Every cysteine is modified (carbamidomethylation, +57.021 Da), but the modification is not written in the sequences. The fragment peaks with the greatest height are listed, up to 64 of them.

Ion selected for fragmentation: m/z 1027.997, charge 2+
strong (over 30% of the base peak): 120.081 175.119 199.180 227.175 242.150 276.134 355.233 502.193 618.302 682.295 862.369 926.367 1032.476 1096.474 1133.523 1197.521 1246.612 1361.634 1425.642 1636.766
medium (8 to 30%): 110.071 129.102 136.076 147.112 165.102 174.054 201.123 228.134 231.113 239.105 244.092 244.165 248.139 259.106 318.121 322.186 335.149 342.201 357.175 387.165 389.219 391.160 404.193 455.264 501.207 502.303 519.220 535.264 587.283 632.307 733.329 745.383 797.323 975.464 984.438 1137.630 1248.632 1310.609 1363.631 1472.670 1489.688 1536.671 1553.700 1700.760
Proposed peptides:
* ILQFQDLTGIEDM[Oxidation]SICR 99%
PTMs: oxidation on M13
Calculated monoisotopic mass: 2053.9813 Da
Share of listed intensity explained: 80%
Bond coverage: 13 of 16
Residues whose order the peaks leave open: G9-I10, S14-I15
Interpreted peaks:
120.08  imm. F
175.12  y1+
199.18  a2+
201.12  int. SI
227.18  b2+
242.15  int. LQ
244.09  int. QD
248.14  int. QF-CO
276.13  int. QF
318.12  y2-NH3+
335.15  y2+
355.23  b3+
357.18  int. QDL
389.22  int. LQF
391.16  int. FQD
404.19  int. QFQ
502.30  b4+
519.22  int. QFQD
535.26  y4+
618.30  y5-CH4SO+
682.30  y5+
733.33  y6-CH4SO+
745.38  b6+
797.32  y6+
862.37  y7-CH4SO+
926.37  y7+
1032.48  y9-CH4SO+
1096.47  y9+
1133.52  y10-CH4SO+
1197.52  y10+
1246.61  y11-CH4SO+
1310.61  y11+
1361.63  y12-CH4SO+
1425.64  y12+
1489.69  y13-CH4SO+
1536.67  y13-NH3+
1553.70  y13+
1636.77  y14-CH4SO+
1700.76  y14+

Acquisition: The study's record names Spodoptera frugiperda and Trichoplusia ni. Conditions of this sample: strain: Sf21; material: cells; extract: tryptic peptides, high pH reversed-phase prefractionated; method: MaxQuant Andromeda peak list, HCD FTMS. Digestion of the proteins employed trypsin. The software merged each recognised isotope cluster into one peak at charge 1.